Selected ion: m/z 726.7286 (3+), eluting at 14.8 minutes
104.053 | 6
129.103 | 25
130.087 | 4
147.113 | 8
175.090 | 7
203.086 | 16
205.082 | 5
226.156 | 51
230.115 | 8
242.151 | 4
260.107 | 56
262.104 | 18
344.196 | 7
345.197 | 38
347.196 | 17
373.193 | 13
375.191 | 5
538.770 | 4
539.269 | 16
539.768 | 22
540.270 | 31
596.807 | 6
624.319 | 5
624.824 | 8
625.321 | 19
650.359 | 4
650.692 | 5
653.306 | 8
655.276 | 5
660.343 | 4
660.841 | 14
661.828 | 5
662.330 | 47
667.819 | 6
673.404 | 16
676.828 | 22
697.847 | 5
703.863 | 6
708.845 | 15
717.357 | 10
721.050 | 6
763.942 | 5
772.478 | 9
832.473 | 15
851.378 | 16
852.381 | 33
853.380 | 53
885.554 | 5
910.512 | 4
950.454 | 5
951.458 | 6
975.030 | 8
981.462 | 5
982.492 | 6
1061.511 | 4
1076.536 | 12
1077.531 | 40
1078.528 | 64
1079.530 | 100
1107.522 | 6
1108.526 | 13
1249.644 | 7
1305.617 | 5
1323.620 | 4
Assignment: TQEGVHANKAGAELVGKEIAR 0.90
Modifications: none; Elemental formula: C92H156N30O31; Theoretical neutral mass: 2177.1553 Da; Error: +4.0 ppm; Matched intensity: 11%; Backbone bonds with an ion: 7 of 20; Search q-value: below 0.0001; Protein match: Large ribosomal subunit protein uL18 (rplR, Q72CG4); Organism: Nitratidesulfovibrio vulgaris; Observed mass: 2177.164 Da; Order taken from the database: T1-Q2, G4-V5, A7-E13, G16-R21
Peak labels: 230.115 (b2); 538.770 (b11-NH3^2); 650.359 (y19^3); 650.692 (y19^3 M+1); 673.404 (y6); 703.863 (b14^2); 721.050 (p-NH3^3); 763.942 (y15^2); 772.478 (y7); 832.473 (y16^2); 885.554 (y8); 910.512 (y18^2); 975.030 (y19^2); 1076.536 (b11-NH3)

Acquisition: Species in the dataset: Nitratidesulfovibrio vulgaris str. Hildenborough and Methanococcus maripaludis S2. Digestion: trypsin. The measurements used Orbitrap Exploris 480 as the mass spectrometer and HCD for fragmentation.